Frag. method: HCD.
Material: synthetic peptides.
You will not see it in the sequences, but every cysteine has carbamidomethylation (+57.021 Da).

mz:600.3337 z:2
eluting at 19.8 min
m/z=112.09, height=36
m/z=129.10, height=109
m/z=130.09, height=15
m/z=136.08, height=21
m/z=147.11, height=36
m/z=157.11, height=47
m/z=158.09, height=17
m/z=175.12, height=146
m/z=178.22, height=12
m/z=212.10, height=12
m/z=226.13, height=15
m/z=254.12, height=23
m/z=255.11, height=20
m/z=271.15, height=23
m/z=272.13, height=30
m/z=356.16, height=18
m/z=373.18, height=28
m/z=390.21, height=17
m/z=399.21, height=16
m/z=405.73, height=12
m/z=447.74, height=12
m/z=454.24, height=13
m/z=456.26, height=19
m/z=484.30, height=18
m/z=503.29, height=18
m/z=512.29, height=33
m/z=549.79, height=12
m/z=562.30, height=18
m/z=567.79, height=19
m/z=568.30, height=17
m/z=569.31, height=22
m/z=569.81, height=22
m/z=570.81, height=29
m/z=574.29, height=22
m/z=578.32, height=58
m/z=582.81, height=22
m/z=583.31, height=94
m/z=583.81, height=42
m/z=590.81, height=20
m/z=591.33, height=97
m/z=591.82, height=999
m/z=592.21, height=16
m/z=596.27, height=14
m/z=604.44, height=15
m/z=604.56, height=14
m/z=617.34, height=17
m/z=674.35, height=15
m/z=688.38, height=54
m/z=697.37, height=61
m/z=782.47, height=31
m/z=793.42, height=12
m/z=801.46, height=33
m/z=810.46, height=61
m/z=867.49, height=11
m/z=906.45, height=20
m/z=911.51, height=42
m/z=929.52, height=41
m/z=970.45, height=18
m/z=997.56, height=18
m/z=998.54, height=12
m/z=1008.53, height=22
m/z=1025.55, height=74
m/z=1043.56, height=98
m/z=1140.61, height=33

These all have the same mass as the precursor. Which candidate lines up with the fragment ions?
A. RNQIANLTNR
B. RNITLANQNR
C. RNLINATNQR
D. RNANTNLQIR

Answer: A
How many b and y ions does each candidate match? 17 for A, 7 for B, 5 for C and 5 for D.

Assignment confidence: confident
Labelled peaks:
112.09 imm. R-NH3
157.11 y1-H2O
158.09 y1-NH3
175.12 y1
254.12 b2-NH3
271.15 b2
272.13 y2-NH3
373.18 y3-NH3
390.21 y3
399.21 b3
405.73 b7^2
447.74 b8-NH3^2
456.26 b8^2
484.30 a4
503.29 y4
512.29 b4
591.33 prec-H2O^2
591.82 prec-NH3^2
617.34 y5
688.38 y6
697.37 b6
793.42 b7-NH3
801.46 y7
810.46 b7
911.51 b8
929.52 y8
1008.53 b9-NH3
1025.55 b9
1043.56 y9